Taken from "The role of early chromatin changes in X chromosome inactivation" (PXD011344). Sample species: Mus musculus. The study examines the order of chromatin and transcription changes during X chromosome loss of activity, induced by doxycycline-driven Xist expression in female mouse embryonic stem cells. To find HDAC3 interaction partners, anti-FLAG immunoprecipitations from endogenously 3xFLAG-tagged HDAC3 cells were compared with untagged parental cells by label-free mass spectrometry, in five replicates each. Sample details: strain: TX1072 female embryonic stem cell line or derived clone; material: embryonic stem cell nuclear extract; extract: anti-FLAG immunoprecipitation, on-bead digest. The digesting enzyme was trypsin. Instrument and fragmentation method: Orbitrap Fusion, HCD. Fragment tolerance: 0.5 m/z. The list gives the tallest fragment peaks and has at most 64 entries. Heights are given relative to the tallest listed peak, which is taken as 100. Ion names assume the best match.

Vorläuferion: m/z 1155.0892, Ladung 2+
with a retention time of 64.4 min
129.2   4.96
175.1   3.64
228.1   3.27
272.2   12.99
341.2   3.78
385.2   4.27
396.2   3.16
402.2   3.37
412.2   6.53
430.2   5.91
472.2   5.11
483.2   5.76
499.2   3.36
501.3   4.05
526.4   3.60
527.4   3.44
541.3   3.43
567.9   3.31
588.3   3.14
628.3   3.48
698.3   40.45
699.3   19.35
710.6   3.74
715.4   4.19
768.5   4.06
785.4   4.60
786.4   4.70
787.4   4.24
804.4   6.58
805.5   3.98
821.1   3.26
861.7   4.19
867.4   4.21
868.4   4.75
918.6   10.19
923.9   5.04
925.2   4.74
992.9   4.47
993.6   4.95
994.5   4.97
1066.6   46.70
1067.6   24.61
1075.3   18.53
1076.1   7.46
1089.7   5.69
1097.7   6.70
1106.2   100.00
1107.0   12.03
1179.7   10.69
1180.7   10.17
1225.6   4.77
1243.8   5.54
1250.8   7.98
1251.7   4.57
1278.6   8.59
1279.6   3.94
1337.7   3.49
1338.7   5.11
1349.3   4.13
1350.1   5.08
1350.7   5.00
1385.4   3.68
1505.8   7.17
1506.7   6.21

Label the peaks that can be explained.
175.1 = y_1 +R, 272.2 = y_2 +P, 472.2 = y_4 +AE, 698.3 = y_6 +PE, 868.4 = y_8 +GI, 1066.6 = y_10 +PT, 1179.7 = y_11 +L, 1250.8 = y_12 +A, 1337.7 = y_13 +S, 1505.8 = y_15 +PA, 861.7 = y_17^2 +ES, 430.2 = b_5, 501.3 = b_6 +A, 588.3 = b_7 +S, 804.4 = b_9 +ES, 1243.8 = b_14, 228.1 = b_3-18, 341.2 = b_4-18, 412.2 = b_5-18, 786.4 = b_9-18, 1225.6 = b_14-18, 402.2 = a_5, 805.5 = b_9 iso1, 1067.6 = y_10 iso1, 1251.7 = y_12 iso1, 1506.7 = y_15 iso1

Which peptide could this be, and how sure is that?
ASSLAASESPASALPTGIPEAEPR (confident)

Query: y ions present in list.
y1, y2, y4, y6, y8, y10, y11, y12, y13, y15 and y17.

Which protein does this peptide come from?
NHS-like protein 3 (Nhsl3, A2A7S8), residues 859 to 882.

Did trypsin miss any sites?
Missed cleavages: none.